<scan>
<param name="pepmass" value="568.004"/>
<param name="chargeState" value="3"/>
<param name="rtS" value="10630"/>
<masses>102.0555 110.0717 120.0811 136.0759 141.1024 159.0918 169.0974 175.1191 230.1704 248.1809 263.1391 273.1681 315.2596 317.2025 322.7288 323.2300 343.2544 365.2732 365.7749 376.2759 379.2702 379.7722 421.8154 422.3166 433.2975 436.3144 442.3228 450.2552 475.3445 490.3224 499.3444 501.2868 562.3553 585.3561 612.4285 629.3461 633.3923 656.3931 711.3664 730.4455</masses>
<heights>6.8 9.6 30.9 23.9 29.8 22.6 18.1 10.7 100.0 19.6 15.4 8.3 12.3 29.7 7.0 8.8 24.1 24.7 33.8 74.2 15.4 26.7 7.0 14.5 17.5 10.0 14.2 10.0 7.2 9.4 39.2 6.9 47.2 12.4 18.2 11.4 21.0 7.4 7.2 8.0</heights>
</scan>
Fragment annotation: 376.2759 [y1] | 562.3553 [y2] | 633.3923 [y3] | 317.2025 [y3^2] | 730.4455 [y4] | 343.2544 [b1] | 442.3228 [b2] | 499.3444 [b3] | 612.4285 [b4] | 273.1681 [y2-NH3^2] | 315.2596 [a1] | 159.0918 [imm. W] | 230.1704 [whole tag]
Likeliest peptide: [+229.1629]-LVGLTDGSPAWK[+229.1629], probability 99%
Chemical formula: C73[13C]8H130N16[15N]2O21
Intensity explained: 51%
Cleavages seen: 8 of 11
Neutral mass: 1700.990 Da
Order not fixed by the main ion series: T5-S8

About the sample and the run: Sample species: Emiliania huxleyi. Cells sonicated in SDS buffer, FASP/on-filter tryptic digest, TMT labelling, C18 desalting; nanoLC (EASY-nLC 1000, C18, 4 h gradient) on Q Exactive HF. The sample was digested using trypsin. How were the spectra acquired? On Q Exactive HF, using HCD.